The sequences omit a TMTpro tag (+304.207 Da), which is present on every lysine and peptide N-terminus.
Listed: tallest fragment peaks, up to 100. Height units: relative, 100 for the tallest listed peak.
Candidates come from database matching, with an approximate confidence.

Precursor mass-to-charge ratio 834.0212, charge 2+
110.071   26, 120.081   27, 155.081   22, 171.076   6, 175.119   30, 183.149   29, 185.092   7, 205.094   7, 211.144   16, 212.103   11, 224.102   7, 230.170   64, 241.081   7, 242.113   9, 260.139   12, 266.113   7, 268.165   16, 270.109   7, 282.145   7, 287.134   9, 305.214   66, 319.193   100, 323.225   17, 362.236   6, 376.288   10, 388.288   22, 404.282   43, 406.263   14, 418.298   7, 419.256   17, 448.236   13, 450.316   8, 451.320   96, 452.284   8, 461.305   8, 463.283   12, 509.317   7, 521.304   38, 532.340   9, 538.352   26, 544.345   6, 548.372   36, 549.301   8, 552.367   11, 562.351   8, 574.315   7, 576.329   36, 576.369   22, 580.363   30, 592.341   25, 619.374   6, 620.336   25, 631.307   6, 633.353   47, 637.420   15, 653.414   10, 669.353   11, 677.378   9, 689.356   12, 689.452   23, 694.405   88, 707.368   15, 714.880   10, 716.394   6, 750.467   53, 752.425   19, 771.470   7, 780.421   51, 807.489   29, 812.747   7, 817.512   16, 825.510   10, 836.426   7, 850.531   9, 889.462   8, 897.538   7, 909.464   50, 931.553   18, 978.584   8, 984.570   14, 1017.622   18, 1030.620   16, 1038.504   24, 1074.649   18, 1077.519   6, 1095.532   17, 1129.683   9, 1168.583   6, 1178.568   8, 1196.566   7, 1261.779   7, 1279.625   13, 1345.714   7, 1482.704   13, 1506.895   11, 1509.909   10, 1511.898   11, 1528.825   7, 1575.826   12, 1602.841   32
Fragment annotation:
y_1	451.320
y_2	538.352
y_3	637.420
y_5	850.531
y_6	978.584
y_9	1261.779
b_1	406.263
b_2	463.283
b_3	576.369
b_4	689.452
b_5	817.512
b_6	931.553
b_7	1030.620
b_8	1129.683
y_7-NH3	1074.649
a_3	548.372
parent-NH3^2	825.510
intact tag	305.214
Possible sequences:
1) TGLIQNVVSK: 0.99
PTMs: only the fixed ones
Error: +0.2 ppm
Intensity explained: 22%
Bond coverage: 9 of 9
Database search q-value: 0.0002

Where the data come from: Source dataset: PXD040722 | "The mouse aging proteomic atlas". Taxonomy: Mus musculus. Experimental condition: strain: C57BL/6J; genotype: wild type; mixed in run: ages 6, 15, 24 and 30 months. The peptides come from proteins digested with trypsin. Analysis was carried out on Orbitrap Fusion Lumos.